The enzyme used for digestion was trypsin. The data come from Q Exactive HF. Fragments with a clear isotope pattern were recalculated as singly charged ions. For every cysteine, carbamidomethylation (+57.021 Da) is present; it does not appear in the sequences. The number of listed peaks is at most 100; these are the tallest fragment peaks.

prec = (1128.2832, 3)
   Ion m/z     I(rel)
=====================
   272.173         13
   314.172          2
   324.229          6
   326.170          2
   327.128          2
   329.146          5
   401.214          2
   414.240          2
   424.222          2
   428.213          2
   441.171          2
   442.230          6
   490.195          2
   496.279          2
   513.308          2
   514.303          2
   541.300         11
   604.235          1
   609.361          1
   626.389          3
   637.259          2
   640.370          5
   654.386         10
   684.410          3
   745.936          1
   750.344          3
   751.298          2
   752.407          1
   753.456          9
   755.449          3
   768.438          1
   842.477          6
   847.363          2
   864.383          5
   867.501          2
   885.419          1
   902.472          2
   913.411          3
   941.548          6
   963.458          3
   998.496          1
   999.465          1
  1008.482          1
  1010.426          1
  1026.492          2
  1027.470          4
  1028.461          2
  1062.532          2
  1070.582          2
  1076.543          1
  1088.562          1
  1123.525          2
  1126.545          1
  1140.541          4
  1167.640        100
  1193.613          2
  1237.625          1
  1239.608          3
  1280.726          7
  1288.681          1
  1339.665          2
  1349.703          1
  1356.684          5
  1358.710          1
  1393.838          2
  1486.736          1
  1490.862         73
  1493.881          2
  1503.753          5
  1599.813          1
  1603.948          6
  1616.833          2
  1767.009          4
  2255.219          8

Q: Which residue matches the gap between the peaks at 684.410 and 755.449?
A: The match is alanine (A): gap 71.039, residue mass 71.037.

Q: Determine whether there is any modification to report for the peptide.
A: No modifications to list.

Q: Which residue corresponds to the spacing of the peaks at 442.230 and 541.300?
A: The spacing of 99.070 matches valine (V), whose residue mass is 99.068.

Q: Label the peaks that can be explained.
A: 272.173 -> y2; 401.214 -> y3; 514.303 -> y4; 684.410 -> y6; 755.449 -> y7; 842.477 -> y8; 941.548 -> y9; 1070.582 -> y10; 1167.640 -> y11; 1280.726 -> y12; 1490.862 -> y14; 745.936 -> y14²⁺; 1603.948 -> y15; 1767.009 -> y16; 329.146 -> b4; 442.230 -> b5; 541.300 -> b6; 654.386 -> b7; 753.456 -> b8; 867.501 -> b9; 1193.613 -> b12; 1356.684 -> b13; 1503.753 -> b14; 1616.833 -> b15; 424.222 -> b5-H2O; 1339.665 -> b13-NH3; 1486.736 -> b14-NH3; 1599.813 -> b15-NH3; 513.308 -> a6; 626.389 -> a7; 314.172 -> internal-AEI; 324.229 -> internal-LPL; 326.170 -> internal-PEV; 441.171 -> internal-NPND; 490.195 -> internal-PNDY; 637.259 -> internal-PNDYF; 750.344 -> internal-PNDYFL

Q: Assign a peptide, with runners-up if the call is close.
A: GAAEIVLVNPNDYFLYLPLLPEVSAGILEPR
Match confidence: 99%